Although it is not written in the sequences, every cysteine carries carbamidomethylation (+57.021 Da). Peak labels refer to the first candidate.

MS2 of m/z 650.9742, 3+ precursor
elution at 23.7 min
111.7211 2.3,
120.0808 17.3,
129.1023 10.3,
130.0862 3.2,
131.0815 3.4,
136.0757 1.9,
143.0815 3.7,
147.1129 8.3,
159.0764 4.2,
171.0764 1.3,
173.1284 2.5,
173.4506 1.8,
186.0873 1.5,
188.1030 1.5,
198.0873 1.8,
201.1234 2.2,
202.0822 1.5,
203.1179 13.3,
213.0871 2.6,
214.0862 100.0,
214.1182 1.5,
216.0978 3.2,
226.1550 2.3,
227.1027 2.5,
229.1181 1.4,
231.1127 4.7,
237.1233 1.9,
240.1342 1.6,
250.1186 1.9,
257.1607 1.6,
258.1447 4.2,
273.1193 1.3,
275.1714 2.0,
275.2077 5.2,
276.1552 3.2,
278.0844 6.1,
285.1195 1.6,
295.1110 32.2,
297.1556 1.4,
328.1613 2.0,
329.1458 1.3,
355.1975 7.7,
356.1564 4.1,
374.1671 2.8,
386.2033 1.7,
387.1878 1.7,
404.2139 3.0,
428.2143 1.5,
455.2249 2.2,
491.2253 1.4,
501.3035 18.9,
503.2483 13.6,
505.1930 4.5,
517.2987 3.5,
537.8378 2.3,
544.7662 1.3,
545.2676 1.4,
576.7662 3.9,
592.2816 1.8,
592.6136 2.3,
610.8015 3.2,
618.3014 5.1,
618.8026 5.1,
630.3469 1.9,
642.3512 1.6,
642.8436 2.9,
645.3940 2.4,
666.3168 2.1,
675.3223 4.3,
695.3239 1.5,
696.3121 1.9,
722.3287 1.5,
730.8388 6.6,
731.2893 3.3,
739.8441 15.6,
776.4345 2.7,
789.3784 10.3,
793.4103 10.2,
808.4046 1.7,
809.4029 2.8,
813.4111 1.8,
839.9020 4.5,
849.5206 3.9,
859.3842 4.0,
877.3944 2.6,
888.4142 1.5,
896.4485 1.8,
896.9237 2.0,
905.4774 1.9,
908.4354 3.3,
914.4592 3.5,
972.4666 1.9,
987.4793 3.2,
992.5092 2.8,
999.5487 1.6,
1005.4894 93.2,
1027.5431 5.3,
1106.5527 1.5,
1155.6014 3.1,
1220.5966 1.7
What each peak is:
739.8441 → y12++
789.3784 → y13++
129.1023 → y1-H2O+
147.1129 → y1+
730.8388 → y12-H2O++
839.9020 → y14++
675.3223 → y11++
258.1447 → y2-H2O+
159.0764 → b2+
356.1564 → b4-H2O+
517.2987 → y4+
131.0815 → a2+
276.1552 → y2+
610.8015 → y10++
130.0862 → y1-NH3+
404.2139 → y3+
374.1671 → b4+
992.5092 → y8+
776.4345 → y6+
645.3940 → y5+
455.2249 → b5-H2O+
666.3168 → y11-H2O++
896.9237 → y15++
905.4774 → y7+
1220.5966 → y10+
387.1878 → y3-NH3+
386.2033 → y3-H2O+
888.4142 → y15-NH3++
1106.5527 → y9+
545.2676 → y9-NH3++
273.1193 → b3+
Top hit: ASNTVEENNSEMKIQEK
How sure: almost certain
Elemental formula: C78H131N23O33S
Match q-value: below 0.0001
Order not shown by the fragments: A1-S2
Apparently also in the isolation window: FM[Oxidation]PDYEPEKK, 2+, precursor 650.30. Ions: y2+ 275.2077, b2+ 295.1110, y4+ 501.3035, y5+ 630.3469, y6+ 793.4103, y7+ 908.4354, y8+ 1005.4894

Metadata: Species in the dataset: Sulfurospirillum multivorans and Sulfurospirillum cavolei NBRC 109482. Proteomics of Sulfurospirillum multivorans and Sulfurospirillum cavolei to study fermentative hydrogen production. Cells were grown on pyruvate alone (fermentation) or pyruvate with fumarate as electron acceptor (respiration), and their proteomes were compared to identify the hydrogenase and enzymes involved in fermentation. Cells lysed by bead mill; crude extract run briefly into SDS gel, band excised, reduced, alkylated, trypsin digested, ZipTip desalted; nano-LC C18 90 min gradient, Orbitrap Fusion DDA with HCD. Recorded for this sample: material: cells; extract: crude extract, short SDS gel cleanup. Cleavage enzyme: trypsin. Fragmentation by HCD; spectra measured on Orbitrap Fusion.